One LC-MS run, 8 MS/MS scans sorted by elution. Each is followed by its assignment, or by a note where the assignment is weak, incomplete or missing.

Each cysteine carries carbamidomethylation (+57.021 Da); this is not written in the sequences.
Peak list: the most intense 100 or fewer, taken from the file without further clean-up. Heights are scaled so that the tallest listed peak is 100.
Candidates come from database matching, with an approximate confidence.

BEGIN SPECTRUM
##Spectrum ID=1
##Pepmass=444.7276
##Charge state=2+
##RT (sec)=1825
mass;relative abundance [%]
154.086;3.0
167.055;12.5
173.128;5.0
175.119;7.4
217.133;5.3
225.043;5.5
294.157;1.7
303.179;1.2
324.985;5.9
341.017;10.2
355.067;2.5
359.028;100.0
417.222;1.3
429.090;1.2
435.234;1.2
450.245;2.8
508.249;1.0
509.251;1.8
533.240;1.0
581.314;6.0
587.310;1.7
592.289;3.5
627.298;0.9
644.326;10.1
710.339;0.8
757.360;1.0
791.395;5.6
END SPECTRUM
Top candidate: PFGHFQR
Estimated confidence: 0.99
Elemental formula: C42H57N13O9 | Explained intensity: 18% | Source protein: CD59 glycoprotein (ly97.3, A0A1S3QTX5) | Measured neutral mass: 887.441 Da
Labelled peaks:
644.326  y5
175.119  y1
791.395  y6
217.133  a2
450.245  y3
294.157  y4^2
587.310  y4
303.179  y2
627.298  y5-NH3

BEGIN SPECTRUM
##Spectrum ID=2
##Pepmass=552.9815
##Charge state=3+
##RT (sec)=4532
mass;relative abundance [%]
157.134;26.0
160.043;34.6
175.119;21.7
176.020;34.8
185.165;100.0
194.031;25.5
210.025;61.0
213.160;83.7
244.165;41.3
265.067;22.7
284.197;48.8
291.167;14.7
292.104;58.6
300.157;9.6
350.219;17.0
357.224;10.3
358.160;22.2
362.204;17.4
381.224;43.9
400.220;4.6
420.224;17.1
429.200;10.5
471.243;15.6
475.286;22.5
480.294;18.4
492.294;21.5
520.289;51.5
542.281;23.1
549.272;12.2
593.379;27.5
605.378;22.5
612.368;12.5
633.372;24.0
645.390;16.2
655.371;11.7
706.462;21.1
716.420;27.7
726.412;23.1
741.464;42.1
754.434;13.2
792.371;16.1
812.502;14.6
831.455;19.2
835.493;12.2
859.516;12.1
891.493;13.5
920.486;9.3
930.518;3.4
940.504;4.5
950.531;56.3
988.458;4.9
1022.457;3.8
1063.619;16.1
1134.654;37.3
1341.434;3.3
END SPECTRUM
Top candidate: AGLKLENVDLQLAGSK at M+1
Estimated confidence: 0.90
Elemental formula: C72H126N20O24 | Explained intensity: 11% | Source protein: Perforin-1-like (LOC106566444, A0A1S3LHF2) | Measured neutral mass: 1655.923 Da (M+1 peak)
Labelled peaks:
716.420  y7
726.412  b7
475.286  y5
831.455  y8
362.204  y4
291.167  y3
612.368  b6
940.504  b9
930.518  y9

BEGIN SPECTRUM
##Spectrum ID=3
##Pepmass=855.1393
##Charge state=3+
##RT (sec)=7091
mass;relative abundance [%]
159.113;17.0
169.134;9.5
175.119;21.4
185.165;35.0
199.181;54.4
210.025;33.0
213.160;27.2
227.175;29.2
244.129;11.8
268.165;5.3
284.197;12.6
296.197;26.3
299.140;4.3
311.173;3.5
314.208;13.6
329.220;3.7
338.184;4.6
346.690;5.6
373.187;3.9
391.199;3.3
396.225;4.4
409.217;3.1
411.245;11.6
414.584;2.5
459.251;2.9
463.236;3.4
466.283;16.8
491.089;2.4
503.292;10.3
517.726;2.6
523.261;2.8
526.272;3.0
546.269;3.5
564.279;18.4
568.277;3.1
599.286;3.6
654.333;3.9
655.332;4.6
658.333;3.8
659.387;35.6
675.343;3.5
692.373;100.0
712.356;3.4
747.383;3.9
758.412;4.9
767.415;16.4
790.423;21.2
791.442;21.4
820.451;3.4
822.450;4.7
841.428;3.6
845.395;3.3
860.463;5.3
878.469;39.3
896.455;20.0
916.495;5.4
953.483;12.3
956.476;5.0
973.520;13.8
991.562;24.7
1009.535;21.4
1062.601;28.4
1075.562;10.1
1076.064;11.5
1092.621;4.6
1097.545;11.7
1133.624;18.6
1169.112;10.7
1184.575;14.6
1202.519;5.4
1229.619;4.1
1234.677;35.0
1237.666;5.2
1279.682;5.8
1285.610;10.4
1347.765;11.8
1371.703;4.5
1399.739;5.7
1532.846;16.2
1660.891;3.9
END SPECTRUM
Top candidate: LISVGFN[Deamidated]GLQGQITAALSVPEYRK at M+1
Estimated confidence: 0.70
Next best: LISVGFNGLQ[Deamidated]GQITAALSVPEYRK at M+1 (prob. 0.10); LISVGFNGLQGQ[Deamidated]ITAALSVPEYRK at M+1 (prob. 0.05)
Source protein: Proteoglycan 4 isoform X1 (LOC106584136, A0A1S3PA95) | Measured neutral mass: 2562.396 Da (M+1 peak)
Labelled peaks for the leading candidate:
692.373  y5
199.181  a2
878.469  y7
1234.677  y11
227.175  b2
1062.601  y9
296.197  b3-H2O
991.562  y8
791.442  y6
1133.624  y10
466.283  y3
1532.846  y14
973.520  y18^2
314.208  b3
1347.765  y12
244.129  SVG internal
1076.064  y20^2 isotope
1075.562  y20^2
346.690  y5^2
860.463  y7-H2O
758.412  y14-NH3^2
822.450  y15-NH3^2
396.225  y6^2
1660.891  y15
675.343  y5-NH3
546.269  PEYR internal
391.199  SVGF internal

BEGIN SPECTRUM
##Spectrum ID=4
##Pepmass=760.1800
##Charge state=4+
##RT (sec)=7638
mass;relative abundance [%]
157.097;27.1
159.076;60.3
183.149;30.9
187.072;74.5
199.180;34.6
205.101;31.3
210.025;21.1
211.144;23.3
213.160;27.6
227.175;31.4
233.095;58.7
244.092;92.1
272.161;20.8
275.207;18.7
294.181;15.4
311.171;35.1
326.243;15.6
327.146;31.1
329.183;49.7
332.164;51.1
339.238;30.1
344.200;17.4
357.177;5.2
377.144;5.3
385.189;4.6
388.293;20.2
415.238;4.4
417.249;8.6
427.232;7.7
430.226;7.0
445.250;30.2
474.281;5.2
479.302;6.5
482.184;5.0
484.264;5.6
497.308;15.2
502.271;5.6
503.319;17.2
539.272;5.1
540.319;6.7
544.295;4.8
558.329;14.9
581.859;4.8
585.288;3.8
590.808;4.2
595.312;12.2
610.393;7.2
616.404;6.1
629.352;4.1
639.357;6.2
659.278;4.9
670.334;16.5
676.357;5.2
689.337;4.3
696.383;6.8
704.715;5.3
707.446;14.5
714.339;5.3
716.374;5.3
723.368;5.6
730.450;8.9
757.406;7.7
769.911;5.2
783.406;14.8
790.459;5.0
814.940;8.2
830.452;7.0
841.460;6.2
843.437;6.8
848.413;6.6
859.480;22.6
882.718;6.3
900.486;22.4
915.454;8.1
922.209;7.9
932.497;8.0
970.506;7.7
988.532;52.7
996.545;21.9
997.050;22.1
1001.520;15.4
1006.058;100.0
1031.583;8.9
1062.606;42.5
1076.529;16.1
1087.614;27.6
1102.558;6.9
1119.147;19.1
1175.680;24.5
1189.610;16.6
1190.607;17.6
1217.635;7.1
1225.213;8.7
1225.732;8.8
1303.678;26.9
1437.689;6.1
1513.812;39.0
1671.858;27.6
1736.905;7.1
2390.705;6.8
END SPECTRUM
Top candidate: GEGITMVLILPLKGTPLSEVEENLDLKK at M+1
Estimated confidence: 0.99
Elemental formula: C136H234N32O43S | Explained intensity: 46% | Source protein: Antithrombin-III (LOC106613587, A0A1S3T4H3) | Measured neutral mass: 3036.691 Da (M+1 peak)
Labelled peaks:
244.092  b3
187.072  b2
159.076  a2
988.532  y8
332.164  TMV internal
329.183  a4
1513.812  y13
445.250  ITMV internal
339.238  PLK internal
1087.614  y9
1671.858  y15
1303.678  y11
859.480  y7
900.486  y16^2
997.050  y18-H2O^2 isotope
996.545  y18-H2O^2
272.161  GIT internal
388.293  y3
275.207  y2
344.200  MVL internal
503.319  y4
326.243  VLI internal
497.308  PLKGT internal
783.406  b8-H2O
730.450  y6
970.506  y8-H2O
757.406  y13^2
616.404  y5
357.177  b4
544.295  y9^2

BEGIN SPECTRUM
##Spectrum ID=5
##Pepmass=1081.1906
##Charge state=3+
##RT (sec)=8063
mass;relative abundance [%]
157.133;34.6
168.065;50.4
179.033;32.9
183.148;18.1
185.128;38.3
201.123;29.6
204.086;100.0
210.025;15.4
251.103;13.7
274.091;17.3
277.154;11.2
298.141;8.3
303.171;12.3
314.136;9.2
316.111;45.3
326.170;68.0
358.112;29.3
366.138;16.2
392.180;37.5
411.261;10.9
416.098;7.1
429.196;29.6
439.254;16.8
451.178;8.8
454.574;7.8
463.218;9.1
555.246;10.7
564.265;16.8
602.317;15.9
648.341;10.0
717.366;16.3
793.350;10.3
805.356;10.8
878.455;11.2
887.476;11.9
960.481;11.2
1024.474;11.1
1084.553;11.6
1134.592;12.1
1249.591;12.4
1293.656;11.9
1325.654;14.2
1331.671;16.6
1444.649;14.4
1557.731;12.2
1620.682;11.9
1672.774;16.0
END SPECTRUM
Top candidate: LAEDYPIDLYYLVDLSYSM[Oxidation]KDDLENVK at M+1
Estimated confidence: 0.90
Elemental formula: C147H222N30O50S | Explained intensity: 19% | Source protein: Integrin beta (ITB1, C0HBK5) | Measured neutral mass: 3240.550 Da (M+1 peak)
Labelled peaks:
185.128  b2
157.133  a2
429.196  b4
717.366  y6
1672.774  y14
1444.649  y12
1557.731  y13
960.481  y8
1024.474  y17^2

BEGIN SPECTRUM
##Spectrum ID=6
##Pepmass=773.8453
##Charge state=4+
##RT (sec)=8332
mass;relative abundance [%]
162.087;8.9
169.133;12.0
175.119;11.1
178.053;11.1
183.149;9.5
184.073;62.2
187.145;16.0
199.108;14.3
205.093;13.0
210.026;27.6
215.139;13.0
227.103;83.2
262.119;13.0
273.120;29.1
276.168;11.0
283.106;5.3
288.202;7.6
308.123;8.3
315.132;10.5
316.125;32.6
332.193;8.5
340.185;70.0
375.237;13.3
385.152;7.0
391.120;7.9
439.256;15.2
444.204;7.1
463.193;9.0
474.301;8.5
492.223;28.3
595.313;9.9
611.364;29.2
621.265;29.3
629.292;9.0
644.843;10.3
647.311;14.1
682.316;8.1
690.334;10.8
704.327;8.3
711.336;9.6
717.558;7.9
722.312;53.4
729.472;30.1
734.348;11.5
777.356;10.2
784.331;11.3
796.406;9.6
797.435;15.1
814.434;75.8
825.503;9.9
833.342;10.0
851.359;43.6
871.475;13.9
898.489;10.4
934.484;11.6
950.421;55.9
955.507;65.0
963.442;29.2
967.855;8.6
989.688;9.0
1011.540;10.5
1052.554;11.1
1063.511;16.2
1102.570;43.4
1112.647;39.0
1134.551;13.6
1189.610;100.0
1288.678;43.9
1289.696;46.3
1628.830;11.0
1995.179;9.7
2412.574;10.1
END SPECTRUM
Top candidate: ITSGYMMMTGMYYNAELAIVETECNAK at M+1
Estimated confidence: 0.85
Elemental formula: C132H207N31O44S5 | Explained intensity: 19% | Source protein: Alpha-2-HS-glycoprotein 1 (ahsg1, A0A1S3KKE9) | Measured neutral mass: 3091.352 Da (M+1 peak)
Labelled peaks:
950.421  y8
722.312  y6
851.359  y7
621.265  y5
492.223  y4
1063.511  y9
187.145  a2
1134.551  y10
215.139  b2
784.331  b7
833.342  y7-H2O
332.193  y3

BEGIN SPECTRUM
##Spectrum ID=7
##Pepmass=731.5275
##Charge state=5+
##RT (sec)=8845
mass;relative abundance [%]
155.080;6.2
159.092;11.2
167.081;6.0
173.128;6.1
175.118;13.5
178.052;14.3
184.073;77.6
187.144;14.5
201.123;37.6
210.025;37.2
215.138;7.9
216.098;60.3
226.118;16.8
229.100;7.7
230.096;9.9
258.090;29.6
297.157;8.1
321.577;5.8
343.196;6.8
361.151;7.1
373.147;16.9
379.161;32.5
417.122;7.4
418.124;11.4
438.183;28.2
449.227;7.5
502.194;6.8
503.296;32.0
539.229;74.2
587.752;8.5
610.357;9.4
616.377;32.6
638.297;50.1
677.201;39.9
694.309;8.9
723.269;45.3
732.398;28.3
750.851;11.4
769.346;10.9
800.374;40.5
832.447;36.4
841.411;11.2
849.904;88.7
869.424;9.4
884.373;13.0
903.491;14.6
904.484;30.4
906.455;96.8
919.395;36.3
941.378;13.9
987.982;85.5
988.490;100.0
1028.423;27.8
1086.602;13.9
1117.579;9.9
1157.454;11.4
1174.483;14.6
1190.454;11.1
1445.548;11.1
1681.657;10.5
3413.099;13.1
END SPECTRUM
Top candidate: MPQASFQEMAGMVDKIVATVAPCCSGDMVTCMK at M+3
Estimated confidence: 0.90
Elemental formula: C150H248N40O49S8 | Explained intensity: 25% | Source protein: Albumin 2 (alb2, Q03156) | Measured neutral mass: 3652.601 Da (M+3 peak)
Labelled peaks:
539.229  y4
638.297  y5
723.269  y12^2
677.201  PCCSGD internal
919.395  b8
438.183  y3
1028.423  y9
941.378  y8
884.373  y7
1445.548  y12
769.346  y6
297.157  PQA internal
229.100  b2
361.151  VTC internal
343.196  VDK internal

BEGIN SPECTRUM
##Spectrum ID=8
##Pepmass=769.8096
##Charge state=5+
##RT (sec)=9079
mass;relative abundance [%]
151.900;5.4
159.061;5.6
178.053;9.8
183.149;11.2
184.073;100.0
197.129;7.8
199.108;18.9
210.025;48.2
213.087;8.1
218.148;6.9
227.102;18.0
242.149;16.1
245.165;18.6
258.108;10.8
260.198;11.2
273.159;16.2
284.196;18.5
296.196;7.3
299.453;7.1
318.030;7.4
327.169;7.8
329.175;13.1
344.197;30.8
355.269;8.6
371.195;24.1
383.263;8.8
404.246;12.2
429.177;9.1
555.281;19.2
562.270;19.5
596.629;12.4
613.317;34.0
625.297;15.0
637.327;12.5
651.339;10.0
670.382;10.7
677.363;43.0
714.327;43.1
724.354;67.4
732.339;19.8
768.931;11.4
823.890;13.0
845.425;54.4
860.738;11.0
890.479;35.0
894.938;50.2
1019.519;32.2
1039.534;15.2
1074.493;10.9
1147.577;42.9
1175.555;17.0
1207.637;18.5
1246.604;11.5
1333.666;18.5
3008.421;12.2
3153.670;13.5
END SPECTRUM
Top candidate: IQEIEIPTQLDIPEFTILGFHTVPATTISFDDIK at M+3
Estimated confidence: 0.55
Measured neutral mass: 3844.012 Da (M+3 peak)
Labelled peaks:
724.354  y6
613.317  b5
371.195  b3
1207.637  y11
242.149  b2
1039.534  y9
637.327  y5
260.198  y2

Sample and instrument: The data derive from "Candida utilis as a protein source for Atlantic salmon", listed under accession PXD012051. Sample origin: Salmo salar. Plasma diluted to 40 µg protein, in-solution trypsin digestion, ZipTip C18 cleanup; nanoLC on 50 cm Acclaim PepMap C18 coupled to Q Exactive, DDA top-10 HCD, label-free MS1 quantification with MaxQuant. Recorded for this sample: material: blood plasma. Proteins were cut into peptides with trypsin. The experiment used Q Exactive as its mass spectrometer.